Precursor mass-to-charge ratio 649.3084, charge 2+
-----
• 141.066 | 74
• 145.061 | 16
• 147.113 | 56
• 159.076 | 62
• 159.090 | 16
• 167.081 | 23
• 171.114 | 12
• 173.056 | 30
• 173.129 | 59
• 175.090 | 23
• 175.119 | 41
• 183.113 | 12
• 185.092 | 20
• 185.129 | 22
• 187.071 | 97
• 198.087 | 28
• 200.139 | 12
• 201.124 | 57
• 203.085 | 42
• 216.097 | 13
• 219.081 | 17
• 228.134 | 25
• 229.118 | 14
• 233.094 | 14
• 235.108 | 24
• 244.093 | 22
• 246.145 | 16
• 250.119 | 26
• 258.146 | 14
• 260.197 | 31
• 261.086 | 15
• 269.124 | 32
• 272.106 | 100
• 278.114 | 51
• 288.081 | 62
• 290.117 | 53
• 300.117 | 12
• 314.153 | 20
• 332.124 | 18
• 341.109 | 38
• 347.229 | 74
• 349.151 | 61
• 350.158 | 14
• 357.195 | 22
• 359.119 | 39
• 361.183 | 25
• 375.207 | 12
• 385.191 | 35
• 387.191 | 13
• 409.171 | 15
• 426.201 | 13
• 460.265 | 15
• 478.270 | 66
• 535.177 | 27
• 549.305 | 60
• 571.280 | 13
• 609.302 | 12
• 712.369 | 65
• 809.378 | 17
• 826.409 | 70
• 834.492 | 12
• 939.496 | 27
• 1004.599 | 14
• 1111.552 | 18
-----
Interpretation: ADGDLNYAMSIK, 99%
Formula: C55H88N14O20S
Theoretical neutral mass: 1296.6020 Da
Intensity explained: 50%
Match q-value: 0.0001
Protein: MPN domain-containing protein (MMYC01_202133, A0A175WAG0)
Position in protein: 262-273
Organism: Madurella mycetomatis
Order not fixed by the main ion series: A1-D2
Peaks accounted for: {"147.113": "y1", "159.076": "a2", "187.071": "b2", "216.097": "a3", "244.093": "b3", "260.197": "y2", "272.106": "internal AMS-H2O", "288.081": "internal DGD", "290.117": "internal AMS", "341.109": "b4-H2O", "347.229": "y3", "349.151": "internal NYA", "359.119": "b4", "478.270": "y4", "549.305": "y5", "712.369": "y6", "809.378": "y7-NH3", "826.409": "y7", "939.496": "y8", "1111.552": "y10"}

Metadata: The sample is from Madurella mycetomatis. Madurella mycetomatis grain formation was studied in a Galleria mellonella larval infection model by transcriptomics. Experimental condition: strain: MM55; material: mycelia; treatment: iron limitation; time: 7 days; medium: iron-deplete yeast nitrogen base with glucose and glutamine, pH 6.5; extract: SDS lysate, FASP tryptic digest. Proteins were cut into peptides with trypsin. Recorded with HCD fragmentation (instrument: Q Exactive).